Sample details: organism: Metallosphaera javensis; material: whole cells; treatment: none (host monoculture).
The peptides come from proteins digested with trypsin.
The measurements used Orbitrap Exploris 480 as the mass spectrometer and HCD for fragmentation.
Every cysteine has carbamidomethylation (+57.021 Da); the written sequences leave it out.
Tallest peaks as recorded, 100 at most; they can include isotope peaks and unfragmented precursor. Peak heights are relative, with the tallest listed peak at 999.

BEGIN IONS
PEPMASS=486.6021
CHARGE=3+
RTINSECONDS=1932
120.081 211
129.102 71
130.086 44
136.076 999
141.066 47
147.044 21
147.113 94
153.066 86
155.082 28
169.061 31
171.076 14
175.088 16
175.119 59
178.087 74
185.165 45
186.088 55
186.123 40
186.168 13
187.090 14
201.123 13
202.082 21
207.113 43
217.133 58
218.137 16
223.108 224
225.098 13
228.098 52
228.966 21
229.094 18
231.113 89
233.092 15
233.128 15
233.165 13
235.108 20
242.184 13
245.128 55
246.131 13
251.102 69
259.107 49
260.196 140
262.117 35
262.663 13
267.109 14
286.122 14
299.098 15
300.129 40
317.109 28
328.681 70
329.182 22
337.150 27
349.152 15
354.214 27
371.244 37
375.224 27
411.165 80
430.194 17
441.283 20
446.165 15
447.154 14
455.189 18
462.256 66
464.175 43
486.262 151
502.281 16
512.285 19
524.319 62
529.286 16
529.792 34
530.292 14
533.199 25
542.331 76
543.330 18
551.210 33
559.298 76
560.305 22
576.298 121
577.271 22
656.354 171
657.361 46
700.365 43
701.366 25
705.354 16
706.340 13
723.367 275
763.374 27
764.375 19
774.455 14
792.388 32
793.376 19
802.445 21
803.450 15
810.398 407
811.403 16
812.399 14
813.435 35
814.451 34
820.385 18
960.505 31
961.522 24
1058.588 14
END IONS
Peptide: K(+14.02)QGITPYPGMPVR (0.40); or other (0.60)
Neutral mass: 1456.784 Da
Annotated peaks:
Imm-Y: 136.076
y1: 175.119
y3²⁺: 186.123
b5-H2O²⁺: 262.663
internal PGM: 286.122
y6²⁺: 328.681
y6²⁺+i: 329.182
y3-NH3: 354.214
y3: 371.244
b4: 441.283
y4: 502.281
b5-H2O: 524.319
b5: 542.331
b5+i: 543.330
y5: 559.298
y5+i: 560.305
y6: 656.354
y6+i: 657.361
a7: 774.455
b7: 802.445
b7+i: 803.450